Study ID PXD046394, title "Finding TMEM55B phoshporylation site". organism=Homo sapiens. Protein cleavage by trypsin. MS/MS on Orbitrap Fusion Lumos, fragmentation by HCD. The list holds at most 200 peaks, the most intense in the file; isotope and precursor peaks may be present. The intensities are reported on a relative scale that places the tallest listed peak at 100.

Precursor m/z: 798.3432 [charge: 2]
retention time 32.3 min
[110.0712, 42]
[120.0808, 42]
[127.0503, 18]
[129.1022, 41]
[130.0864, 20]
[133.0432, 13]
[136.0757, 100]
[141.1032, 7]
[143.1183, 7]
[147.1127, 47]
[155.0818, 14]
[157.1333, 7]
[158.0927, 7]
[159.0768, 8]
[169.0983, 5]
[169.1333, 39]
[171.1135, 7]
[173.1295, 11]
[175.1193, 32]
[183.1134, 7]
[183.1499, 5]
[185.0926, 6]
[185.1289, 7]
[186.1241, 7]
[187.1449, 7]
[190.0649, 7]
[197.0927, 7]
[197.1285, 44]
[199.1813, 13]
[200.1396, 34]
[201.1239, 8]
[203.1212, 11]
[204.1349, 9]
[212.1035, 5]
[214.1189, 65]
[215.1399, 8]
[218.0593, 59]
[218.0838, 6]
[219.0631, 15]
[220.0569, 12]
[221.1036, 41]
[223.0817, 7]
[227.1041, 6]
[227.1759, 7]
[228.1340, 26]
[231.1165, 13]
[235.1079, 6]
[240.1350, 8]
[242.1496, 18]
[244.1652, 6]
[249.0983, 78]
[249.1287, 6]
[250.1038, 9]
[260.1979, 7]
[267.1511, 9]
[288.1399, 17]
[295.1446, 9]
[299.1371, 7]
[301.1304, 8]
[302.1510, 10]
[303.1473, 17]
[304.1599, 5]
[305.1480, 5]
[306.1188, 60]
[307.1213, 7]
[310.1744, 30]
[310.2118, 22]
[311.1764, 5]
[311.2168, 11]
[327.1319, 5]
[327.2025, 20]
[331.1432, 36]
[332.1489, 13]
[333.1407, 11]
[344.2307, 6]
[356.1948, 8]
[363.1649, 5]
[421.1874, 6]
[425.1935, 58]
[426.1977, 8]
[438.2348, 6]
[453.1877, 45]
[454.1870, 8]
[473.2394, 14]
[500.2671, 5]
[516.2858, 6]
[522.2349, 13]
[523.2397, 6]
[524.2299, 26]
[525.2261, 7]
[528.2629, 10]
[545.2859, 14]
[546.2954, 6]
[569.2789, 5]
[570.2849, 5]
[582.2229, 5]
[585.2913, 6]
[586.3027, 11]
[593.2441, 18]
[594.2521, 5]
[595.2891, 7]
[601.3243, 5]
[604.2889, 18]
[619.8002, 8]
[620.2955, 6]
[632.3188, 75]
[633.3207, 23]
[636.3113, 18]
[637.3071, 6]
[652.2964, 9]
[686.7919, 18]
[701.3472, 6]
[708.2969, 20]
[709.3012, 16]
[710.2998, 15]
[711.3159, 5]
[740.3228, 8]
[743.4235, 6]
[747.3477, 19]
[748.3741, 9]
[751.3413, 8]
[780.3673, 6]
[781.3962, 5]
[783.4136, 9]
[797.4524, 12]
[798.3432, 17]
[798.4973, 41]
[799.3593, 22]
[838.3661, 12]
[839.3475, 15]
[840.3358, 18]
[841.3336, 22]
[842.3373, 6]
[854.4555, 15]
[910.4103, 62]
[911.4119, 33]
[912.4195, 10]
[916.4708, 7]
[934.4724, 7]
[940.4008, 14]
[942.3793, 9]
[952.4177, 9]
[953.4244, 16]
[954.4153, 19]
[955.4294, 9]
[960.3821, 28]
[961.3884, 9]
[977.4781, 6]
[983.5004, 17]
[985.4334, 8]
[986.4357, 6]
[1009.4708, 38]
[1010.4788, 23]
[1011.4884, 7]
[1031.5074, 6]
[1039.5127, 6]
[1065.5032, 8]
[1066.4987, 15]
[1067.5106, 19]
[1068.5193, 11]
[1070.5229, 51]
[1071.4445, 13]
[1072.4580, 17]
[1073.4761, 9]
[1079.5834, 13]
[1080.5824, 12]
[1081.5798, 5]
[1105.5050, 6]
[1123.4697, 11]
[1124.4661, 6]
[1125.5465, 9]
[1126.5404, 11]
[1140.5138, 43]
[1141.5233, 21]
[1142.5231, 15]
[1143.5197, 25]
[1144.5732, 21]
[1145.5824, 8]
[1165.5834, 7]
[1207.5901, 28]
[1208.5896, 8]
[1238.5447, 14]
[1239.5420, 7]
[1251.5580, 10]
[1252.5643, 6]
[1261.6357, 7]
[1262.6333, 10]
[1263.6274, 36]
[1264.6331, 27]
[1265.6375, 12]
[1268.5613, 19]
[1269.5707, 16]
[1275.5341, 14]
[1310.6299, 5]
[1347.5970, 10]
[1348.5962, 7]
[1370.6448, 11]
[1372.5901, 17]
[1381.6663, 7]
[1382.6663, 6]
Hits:
1) [Gln->pyro-Glu]-QHGFASFSDYYYK | 99%
PTMs: cyclisation to pyroglutamate on the N-terminus; Formula: C77H94N16O22; Bond coverage: 11 of 12; From protein: Store-operated calcium entry-associated regulatory factor (SARAF, Q96BY9); Residues: 152-164; Species: Homo sapiens
Fragment assignments: 110.07 = immonium H, 120.08 = immonium F, 129.10 = y1-H2O+, 130.09 = y1-NH3+, 136.08 = immonium Y, 147.11 = y1+, 221.10 = a2+, 249.10 = b2+, 250.10 = b2+ M+1, 306.12 = b3+, 307.12 = b3+ M+1, 310.17 = y2+, 311.18 = y2+ M+1, 363.16 = int(GFAS), 425.19 = a4+, 426.20 = a4+ M+1, 453.19 = b4+, 454.19 = b4+ M+1, 473.24 = y3+, 524.23 = b5+, 593.24 = b6-H2O+, 594.25 = b6-H2O+ M+1, 636.31 = y4+, 740.32 = b7-H2O+, 751.34 = y5+, 798.34 = p++, 838.37 = y6+, 942.38 = b9-H2O+, 960.38 = b9+, 961.39 = b9+ M+1, 985.43 = y7+, 986.44 = y7+ M+1, 1072.46 = y8+, 1123.47 = b10+, 1124.47 = b10+ M+1, 1143.52 = y9+, 1347.60 = y11+, 1348.60 = y11+ M+1